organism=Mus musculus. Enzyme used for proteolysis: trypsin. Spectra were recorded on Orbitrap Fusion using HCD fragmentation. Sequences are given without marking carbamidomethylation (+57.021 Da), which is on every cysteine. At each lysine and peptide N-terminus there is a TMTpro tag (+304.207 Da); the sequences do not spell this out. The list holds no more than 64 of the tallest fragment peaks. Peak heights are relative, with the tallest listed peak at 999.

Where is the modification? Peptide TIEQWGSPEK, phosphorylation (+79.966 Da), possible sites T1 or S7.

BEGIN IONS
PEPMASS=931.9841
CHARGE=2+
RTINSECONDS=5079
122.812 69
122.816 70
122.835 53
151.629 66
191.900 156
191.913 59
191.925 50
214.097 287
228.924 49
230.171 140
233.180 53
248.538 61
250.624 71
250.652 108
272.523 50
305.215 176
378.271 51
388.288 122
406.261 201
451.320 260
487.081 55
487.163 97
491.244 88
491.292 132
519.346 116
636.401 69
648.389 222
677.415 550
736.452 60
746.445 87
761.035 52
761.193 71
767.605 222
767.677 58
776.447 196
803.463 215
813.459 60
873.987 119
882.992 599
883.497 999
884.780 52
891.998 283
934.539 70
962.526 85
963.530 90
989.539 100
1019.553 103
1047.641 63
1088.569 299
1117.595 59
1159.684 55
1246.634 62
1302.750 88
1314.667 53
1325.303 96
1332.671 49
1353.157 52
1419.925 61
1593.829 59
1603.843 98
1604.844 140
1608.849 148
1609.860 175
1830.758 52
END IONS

It is S7, and not T1, that fits b1 at 406.261, b3 at 648.389 and b4 at 776.447. The peptide is TIEQWGS[Phospho]PEK, with the modification on S7.

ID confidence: confident
Interpreted peaks:
| m/z | ion |
|---|---|
| 451.32 | y1 |
| 677.42 | y3 |
| 406.26 | b1 |
| 519.35 | b2 |
| 648.39 | b3 |
| 776.45 | b4 |
| 962.53 | b5 |
| 1019.55 | b6 |
| 803.46 | y5-H3PO4 |
| 989.54 | y6-H3PO4 |
| 1117.60 | y7-H3PO4 |
| 1246.63 | y8-H3PO4 |
| 1088.57 | b7-H3PO4 |
| 1314.67 | b9-H3PO4 |
| 378.27 | a1 |
| 882.99 | precursor-H3PO4++ |
| 305.22 | intact tag |
| 883.50 | precursor-H3PO4++ isotope |
| 963.53 | b5 isotope |